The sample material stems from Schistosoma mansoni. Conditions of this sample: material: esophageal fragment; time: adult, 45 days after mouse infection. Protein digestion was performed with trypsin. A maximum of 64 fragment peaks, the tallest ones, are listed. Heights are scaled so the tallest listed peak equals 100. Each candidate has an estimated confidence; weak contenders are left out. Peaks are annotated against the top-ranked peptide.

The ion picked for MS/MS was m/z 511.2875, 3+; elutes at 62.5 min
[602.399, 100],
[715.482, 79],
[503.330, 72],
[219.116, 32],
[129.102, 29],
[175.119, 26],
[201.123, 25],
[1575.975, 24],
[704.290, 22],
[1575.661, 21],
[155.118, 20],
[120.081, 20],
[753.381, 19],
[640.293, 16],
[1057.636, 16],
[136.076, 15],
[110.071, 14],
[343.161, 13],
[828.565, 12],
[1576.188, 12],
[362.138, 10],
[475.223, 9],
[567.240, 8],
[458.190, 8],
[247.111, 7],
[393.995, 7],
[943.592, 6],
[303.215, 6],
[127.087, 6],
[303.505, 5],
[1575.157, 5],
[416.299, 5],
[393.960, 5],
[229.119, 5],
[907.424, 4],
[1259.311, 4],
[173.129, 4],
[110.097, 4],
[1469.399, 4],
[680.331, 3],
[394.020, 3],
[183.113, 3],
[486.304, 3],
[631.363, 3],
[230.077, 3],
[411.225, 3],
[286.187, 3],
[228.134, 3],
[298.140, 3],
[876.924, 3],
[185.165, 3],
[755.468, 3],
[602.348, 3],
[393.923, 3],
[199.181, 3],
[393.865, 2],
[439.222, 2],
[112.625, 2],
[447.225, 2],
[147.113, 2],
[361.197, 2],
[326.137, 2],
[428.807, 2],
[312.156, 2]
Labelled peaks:
y1 +R	175.119
y2 +K	303.215
y3 +L	416.299
y4 +S	503.330
y5 +V	602.399
y6 +L	715.482
y7 +L	828.565
y8 +D	943.592
y9 +N	1057.636
b2 +M[+15.9949]V	247.111
b3 +D	362.138
b4 +I	475.223
b6 +ND	704.290
y2-NH3	286.187
y4-NH3	486.304
b2-CH4SO	183.113
b3-CH4SO	298.140
b4-CH4SO	411.225
b6-CH4SO	640.293
b7-CH4SO	753.381
a2	219.116
a4	447.225
internal SL-CO	173.129
internal SL	201.123
internal IN	228.134
internal DI	229.119
internal ND	230.077
internal DIN	343.161
internal DIND	458.190
Top hit: M[+15.9949]VDINDLLVSLKR, 99%
PTMs: oxidation on M1
Elemental formula: C66H118N18O21S
Calculated monoisotopic mass: 1530.8440 Da
Matched intensity: 67%
Cleavages seen: 11 of 12
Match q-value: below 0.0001
Residues the ladder does not order: M1-V2